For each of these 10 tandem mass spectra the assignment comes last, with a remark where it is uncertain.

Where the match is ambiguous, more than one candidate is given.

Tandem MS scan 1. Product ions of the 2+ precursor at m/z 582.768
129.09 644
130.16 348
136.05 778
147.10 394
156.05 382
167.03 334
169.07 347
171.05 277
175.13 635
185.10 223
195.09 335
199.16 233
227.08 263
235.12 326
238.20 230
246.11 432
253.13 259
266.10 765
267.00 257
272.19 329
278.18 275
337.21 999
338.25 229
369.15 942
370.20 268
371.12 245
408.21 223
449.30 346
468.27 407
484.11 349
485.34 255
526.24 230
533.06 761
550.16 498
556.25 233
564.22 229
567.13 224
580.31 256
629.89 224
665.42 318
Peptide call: IPTDTST(+79.97)PPR
Conf.: 0.55
Lower-ranked matches: IPTDT(+79.97)STPPR 0.20; IPTDTS(+79.97)TPPR 0.15; IPT(+79.97)DTSTPPR 0.10
These differ only in where the modification sits.
Peak labels (first sequence): y1+ at 175.13; y2+ at 272.19; y3+ at 369.15; y4+ at 550.16; y9++ at 526.24; y3+ 13C at 370.20

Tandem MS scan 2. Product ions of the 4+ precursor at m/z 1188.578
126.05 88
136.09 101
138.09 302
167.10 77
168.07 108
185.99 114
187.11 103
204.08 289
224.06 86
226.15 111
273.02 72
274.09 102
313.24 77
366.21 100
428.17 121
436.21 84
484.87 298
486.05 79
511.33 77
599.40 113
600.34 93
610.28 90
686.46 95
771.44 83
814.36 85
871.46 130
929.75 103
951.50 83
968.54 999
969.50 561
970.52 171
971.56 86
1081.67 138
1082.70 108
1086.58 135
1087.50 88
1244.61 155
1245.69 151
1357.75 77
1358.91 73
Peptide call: unknown

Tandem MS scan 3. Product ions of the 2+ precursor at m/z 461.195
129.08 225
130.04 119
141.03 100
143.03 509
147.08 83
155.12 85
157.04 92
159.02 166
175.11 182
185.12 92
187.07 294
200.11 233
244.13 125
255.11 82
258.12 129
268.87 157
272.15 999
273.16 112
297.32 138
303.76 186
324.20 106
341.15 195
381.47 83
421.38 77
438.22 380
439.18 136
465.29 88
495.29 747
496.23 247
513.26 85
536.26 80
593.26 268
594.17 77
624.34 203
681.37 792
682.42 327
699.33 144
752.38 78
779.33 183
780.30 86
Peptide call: AAGEPGS(+79.97)PR
Conf.: 0.75
Lower-ranked matches: AAGEGPS(+79.97)PR 0.25
Peak labels (first sequence): y1+ at 175.11; y2+ at 272.15; y3+ at 439.18; y4+ at 496.23; y5+ at 593.26; y5++ at 297.32; y7+ at 779.33; b2+ at 143.03; b3+ at 200.11; y1-H2O+ at 157.04; y2-NH3+ at 255.11; y5-H3PO4+ at 495.29; y6-H3PO4+ at 624.34; y7-H3PO4+ at 681.37; y8-H3PO4+ at 752.38; b6-H2O+ at 465.29; y3-H3PO4+ or y7-H3PO4++ at 341.15; y5+ 13C at 594.17; y7-H3PO4+ 13C at 682.42; y7+ 13C at 780.30

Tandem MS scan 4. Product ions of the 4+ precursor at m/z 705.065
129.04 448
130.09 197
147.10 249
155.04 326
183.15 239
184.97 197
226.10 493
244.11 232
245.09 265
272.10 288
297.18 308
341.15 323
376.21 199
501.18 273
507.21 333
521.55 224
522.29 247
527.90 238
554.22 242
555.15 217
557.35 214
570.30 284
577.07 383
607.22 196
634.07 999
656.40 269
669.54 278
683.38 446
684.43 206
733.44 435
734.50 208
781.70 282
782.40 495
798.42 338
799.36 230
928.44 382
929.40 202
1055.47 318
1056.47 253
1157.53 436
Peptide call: KPDQTLDEDDPGAAPLKGSGT(+79.97)HMNDK
Conf.: 0.50
Lower-ranked matches: KPDQTLDEDDPGAAPLKGS(+79.97)GTHMNDK 0.45
These differ only in where the modification sits.
Peak labels (first sequence): y1+ at 147.10; y3+ at 376.21; y4+ at 507.21; y15++ at 782.40; y16+++ at 554.22; b2+ at 226.10; b3+ at 341.15; b5+ at 570.30; b6+ at 683.38; b7+ at 798.42; b10+ at 1157.53; b12++ at 656.40; y1-H2O+ at 129.04; y2-H2O+ at 244.11; y2-NH3+ at 245.09; y9-H3PO4+ at 928.44; y13-H3PO4++ at 669.54; y15-H3PO4++ at 733.44; b6+ 13C at 684.43; y9-H3PO4+ 13C at 929.40

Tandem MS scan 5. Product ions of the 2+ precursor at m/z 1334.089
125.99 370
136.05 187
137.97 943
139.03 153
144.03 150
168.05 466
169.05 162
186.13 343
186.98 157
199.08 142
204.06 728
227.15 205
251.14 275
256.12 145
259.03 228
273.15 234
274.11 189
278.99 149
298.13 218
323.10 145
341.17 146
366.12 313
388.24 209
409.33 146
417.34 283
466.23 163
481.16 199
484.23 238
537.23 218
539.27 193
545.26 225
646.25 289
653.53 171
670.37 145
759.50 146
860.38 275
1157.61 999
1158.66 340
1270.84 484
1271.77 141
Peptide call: no reliable match

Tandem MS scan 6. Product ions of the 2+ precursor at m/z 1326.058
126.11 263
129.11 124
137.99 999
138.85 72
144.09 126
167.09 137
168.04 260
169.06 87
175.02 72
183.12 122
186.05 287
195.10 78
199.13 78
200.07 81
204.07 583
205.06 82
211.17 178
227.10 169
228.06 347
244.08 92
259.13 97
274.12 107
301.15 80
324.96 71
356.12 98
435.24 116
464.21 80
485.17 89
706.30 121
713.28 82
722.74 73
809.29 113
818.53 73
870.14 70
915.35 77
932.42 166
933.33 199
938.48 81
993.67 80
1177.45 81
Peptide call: no reliable match

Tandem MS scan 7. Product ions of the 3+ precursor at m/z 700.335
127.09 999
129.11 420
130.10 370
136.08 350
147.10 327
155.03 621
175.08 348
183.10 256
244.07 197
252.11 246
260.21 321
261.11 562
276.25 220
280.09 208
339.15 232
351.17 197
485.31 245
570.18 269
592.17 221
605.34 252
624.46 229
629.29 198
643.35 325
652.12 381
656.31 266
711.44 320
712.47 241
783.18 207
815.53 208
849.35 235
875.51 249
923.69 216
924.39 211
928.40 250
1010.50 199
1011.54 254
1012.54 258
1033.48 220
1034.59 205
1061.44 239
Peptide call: GPPPSSPGDHTLLANST(+79.97)ELK selected as M+1
Conf.: 0.45
Lower-ranked matches: GPPPSSPGDHTLLANS(+79.97)TELK selected as M+1 0.40; GPPPSS(+79.97)PGDHTLLANSTELK selected as M+1 0.05
These differ only in where the modification sits.
Peak labels (first sequence): y1+ at 147.10; y2+ at 260.21; y4+ at 570.18; y12++ at 711.44; y16++ at 875.51; y17++ at 924.39; b2+ at 155.03; b3+ at 252.11; b4++ at 175.08; b8++ at 339.15; b13++ at 629.29; y1-H2O+ at 129.11; y5-H3PO4++ at 280.09; y15-H3PO4++ at 783.18; a2+ at 127.09

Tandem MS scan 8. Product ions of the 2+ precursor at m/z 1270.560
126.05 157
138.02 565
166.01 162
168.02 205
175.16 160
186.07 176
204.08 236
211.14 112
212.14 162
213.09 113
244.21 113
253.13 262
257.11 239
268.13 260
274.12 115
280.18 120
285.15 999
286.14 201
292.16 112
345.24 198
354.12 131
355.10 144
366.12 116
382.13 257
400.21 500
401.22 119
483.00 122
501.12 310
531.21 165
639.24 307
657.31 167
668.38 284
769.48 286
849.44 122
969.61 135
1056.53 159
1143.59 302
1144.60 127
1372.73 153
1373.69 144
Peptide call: no confident match

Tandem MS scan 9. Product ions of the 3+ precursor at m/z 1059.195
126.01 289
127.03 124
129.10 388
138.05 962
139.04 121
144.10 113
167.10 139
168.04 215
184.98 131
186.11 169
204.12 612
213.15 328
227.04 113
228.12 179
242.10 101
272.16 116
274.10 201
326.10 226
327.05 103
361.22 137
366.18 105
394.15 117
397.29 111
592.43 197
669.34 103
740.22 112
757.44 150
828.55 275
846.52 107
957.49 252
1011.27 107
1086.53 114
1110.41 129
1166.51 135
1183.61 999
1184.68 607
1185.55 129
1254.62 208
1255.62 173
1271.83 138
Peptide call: no confident match

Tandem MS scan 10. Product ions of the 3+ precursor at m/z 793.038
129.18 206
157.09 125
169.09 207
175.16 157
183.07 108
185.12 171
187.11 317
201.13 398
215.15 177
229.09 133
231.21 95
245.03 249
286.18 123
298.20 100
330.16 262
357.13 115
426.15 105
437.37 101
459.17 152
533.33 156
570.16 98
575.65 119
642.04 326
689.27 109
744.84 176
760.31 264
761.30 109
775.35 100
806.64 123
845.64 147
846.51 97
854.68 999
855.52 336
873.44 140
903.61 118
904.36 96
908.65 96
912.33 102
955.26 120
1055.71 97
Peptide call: not identified

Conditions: Sample from Mus musculus. The experiment used Orbitrap Fusion Lumos as its mass spectrometer. Expect fragment mass errors of up to 0.5 m/z.